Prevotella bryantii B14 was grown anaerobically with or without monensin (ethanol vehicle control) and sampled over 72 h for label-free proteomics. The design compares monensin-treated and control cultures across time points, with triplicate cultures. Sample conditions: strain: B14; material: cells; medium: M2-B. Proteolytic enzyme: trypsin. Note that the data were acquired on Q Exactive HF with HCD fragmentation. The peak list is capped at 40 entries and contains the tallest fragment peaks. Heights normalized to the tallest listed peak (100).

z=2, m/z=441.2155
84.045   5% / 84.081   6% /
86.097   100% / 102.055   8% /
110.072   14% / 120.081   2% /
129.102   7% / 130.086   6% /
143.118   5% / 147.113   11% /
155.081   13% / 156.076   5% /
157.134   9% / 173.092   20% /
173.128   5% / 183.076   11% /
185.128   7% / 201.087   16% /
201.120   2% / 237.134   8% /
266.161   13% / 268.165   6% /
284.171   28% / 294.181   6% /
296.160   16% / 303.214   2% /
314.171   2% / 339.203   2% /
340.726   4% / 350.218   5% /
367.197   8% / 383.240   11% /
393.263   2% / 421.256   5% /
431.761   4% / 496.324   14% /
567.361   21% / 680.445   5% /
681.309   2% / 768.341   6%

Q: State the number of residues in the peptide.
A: The peptide is 7 residues long.

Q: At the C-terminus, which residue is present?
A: Lysine, i.e. K.

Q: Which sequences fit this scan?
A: LSEEEFK
Assignment confidence: almost certain

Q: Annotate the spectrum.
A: 84.045 (imm. E-H2O); 84.081 (imm. K-NH3); 86.097 (imm. L/I); 102.055 (imm. E); 120.081 (imm. F); 129.102 (y1-H2O); 130.086 (y1-NH3); 147.113 (y1); 173.128 (a2); 294.181 (y2); 681.309 (y5); 768.341 (y6)
Probable co-eluting peptide: EALALVHK [z=2] - 201.087 (b2); 284.171 (y2); 314.171 (b3); 383.240 (y3); 496.324 (y4); 567.361 (y5); 680.445 (y6)